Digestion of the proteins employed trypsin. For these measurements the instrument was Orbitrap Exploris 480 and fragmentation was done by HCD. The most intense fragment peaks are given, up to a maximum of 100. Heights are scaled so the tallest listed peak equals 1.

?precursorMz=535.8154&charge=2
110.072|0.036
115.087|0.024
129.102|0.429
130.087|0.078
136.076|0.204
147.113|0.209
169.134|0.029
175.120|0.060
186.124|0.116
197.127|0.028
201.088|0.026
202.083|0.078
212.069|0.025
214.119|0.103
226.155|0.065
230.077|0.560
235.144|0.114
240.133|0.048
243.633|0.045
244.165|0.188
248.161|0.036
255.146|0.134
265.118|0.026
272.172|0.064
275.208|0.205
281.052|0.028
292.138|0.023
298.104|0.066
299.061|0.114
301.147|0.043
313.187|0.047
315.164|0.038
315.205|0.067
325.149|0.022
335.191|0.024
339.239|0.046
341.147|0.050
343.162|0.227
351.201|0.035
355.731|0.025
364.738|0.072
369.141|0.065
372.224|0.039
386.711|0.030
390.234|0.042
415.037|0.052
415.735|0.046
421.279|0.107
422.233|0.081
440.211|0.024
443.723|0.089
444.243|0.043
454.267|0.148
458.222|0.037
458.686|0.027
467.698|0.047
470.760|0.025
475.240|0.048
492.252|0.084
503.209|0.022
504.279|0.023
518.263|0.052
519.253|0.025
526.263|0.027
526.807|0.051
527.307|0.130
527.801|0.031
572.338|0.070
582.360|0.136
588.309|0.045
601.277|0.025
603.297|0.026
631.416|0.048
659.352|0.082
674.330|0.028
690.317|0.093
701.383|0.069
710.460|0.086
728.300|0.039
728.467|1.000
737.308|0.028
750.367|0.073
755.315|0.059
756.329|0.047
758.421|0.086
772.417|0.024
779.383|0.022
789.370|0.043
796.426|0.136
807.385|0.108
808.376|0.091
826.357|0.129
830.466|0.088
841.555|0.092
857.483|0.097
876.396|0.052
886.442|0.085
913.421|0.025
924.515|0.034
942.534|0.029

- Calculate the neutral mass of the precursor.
  1069.616 Da, which is the difference m/z − 1.00728 multiplied by 2.

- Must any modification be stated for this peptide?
  None to report.

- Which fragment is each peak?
  129.102 y1-H2O | 130.087 y1-NH3 | 147.113 y1 | 202.083 a2 | 212.069 b2-H2O | 230.077 b2 | 275.208 y2 | 315.164 a3 | 325.149 b3-H2O | 339.239 internal PLK | 343.162 b3 | 355.731 y6-H2O++ | 364.738 y6++ | 372.224 y3-H2O | 390.234 y3 | 421.279 y7++ | 440.211 b4 | 454.267 internal PLKD | 526.807 precursor-H2O++ | 527.307 precursor-NH3++ | 582.360 internal PLKDK | 631.416 y5 | 710.460 y6-H2O | 728.467 y6 | 796.426 b7 | 841.555 y7 | 924.515 b8

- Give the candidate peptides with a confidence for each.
  1. NDIPLKDKK, firm
Probable second peptide in the scan: YRGHSMSDAQHYR (3+), giving 175.120 y1 | 475.240 y3 | 603.297 y4 | 789.370 y6 | 876.396 y7